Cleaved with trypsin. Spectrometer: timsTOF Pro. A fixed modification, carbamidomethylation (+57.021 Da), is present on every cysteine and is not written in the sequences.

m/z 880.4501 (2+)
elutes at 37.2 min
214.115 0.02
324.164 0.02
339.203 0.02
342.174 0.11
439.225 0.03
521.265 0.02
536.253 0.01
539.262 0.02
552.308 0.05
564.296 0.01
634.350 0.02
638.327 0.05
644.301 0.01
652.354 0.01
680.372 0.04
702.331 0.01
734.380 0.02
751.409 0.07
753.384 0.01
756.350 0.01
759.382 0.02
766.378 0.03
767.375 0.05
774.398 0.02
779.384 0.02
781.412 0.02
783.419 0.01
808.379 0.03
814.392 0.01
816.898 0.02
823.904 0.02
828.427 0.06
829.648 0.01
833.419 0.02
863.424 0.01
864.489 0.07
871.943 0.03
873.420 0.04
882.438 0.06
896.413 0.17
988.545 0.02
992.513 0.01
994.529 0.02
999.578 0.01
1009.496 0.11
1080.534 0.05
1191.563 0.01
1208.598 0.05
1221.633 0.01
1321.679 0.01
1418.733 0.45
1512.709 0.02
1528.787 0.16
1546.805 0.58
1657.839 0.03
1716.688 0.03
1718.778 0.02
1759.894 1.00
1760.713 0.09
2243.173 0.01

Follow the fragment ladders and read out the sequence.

Precursor m/z 880.4501, charge 2+, neutral mass 1758.886 Da.

For the y series, read from the C-terminus and start from water plus a proton (19.018):
y ion 539.262: +520.244 = an unassigned stretch
y ion 638.327: +99.065 = V
y ion 767.375: +129.048 = E
y ion 896.413: +129.038 = E
y ion 1009.496: +113.083 = L/I
y ion 1080.534: +71.038 = A
y ion 1208.598: +128.064 = Q
y ion 1321.679: +113.081 = L/I
y ion 1418.733: +97.054 = P
y ion 1546.805: +128.072 = Q
MH+ - last y ion: 213.09 = an unassigned stretch

Start at 1.007 (a proton) and follow the b series from the N-terminus:
b2 214.115: +213.108 = a gap (could be G + R, or N + V, in either order)
b3 342.174: +128.059 = Q
b4 439.225: +97.051 = P
b5 552.308: +113.083 = L/I
b6 680.372: +128.064 = Q
b7 751.409: +71.037 = A
b8 864.489: +113.080 = L/I
b ion 1221.633: +357.144 = an unassigned stretch
Spacing between the final b ion and MH+ minus water: 520.25 = an unassigned stretch

That gives <gap 213.108>QPLQALEEV<gap 520.244>; these steps do not settle the rest. I and L are not distinguished.

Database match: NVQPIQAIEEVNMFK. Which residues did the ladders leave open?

213.108: NV, 213.111 by calculation
520.244: NMFK, 520.247 by calculation
Its calculated mass is 1758.897 Da, and the precursor gives 1758.886.

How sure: 99%
Annotation: 539.262 y4, 638.327 y5, 767.375 y6, 896.413 y7, 1009.496 y8, 1080.534 y9, 1208.598 y10, 1321.679 y11, 1418.733 y12, 1546.805 y13, 214.115 b2, 342.174 b3, 439.225 b4, 552.308 b5, 680.372 b6, 751.409 b7, 864.489 b8, 1221.633 b11, 1191.563 y10-17, 1528.787 y13-18, 324.164 b3-18, 734.380 b7-17, 871.943 precursor-17^2+, 1759.894 precursor, 339.203 int(QPI)